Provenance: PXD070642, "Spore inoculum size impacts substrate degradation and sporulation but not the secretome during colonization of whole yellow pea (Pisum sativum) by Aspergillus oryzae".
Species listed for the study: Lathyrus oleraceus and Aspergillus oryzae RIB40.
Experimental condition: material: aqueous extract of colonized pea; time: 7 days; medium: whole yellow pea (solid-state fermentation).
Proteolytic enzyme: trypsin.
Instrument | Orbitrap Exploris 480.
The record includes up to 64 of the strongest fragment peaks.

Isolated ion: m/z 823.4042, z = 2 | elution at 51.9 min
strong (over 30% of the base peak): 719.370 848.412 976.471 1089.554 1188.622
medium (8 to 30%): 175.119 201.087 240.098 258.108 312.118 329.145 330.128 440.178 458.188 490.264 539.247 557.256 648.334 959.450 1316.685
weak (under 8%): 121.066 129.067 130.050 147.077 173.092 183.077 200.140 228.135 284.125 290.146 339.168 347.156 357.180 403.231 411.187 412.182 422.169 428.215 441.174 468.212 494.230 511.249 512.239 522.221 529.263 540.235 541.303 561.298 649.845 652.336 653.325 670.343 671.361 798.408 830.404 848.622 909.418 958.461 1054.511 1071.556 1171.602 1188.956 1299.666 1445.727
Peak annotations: {"175.119": "y1 +R", "290.146": "y2 +D", "403.231": "y3 +I", "490.264": "y4 +S", "561.298": "y5 +A", "648.334": "y6 +S", "719.370": "y7 +A", "848.412": "y8 +E", "976.471": "y9 +Q", "1089.554": "y10 +I", "1188.622": "y11 +V", "1316.685": "y12 +Q", "1445.727": "y13 +E", "201.087": "b2 +EA", "330.128": "b3 +E", "458.188": "b4 +Q", "557.256": "b5 +V", "670.343": "b6 +I", "798.408": "b7 +Q", "830.404": "y8-H2O", "958.461": "y9-H2O", "959.450": "y9-NH3", "1071.556": "y10-H2O", "1171.602": "y11-NH3", "1299.666": "y12-NH3", "649.845": "y12-H2O++", "183.077": "b2-H2O", "312.118": "b3-H2O", "440.178": "b4-H2O", "539.247": "b5-H2O", "540.235": "b5-NH3", "652.336": "b6-H2O", "173.092": "a2", "529.263": "a5", "200.140": "int(QV-CO)", "228.135": "int(QV)", "240.098": "int(EQ-H2O)", "258.108": "int(EQ)", "329.145": "int(AEQ)", "339.168": "int(EQV-H2O)", "357.180": "int(EQV)", "428.215": "int(AEQV)"}
Best hit: EAEQVIQEASASIDR
Probability: 99%
Mods: none; Elemental formula: C67H112N20O28; Calculated mass: 1644.7955 Da; Error: -1.0 ppm; Matched intensity: 91%; Source protein: DNA, SC111 (AO090701000867, Q2U7E8); Species: Aspergillus oryzae; Observed mass: 1644.794 Da; Stretches of unproven order: E1-A2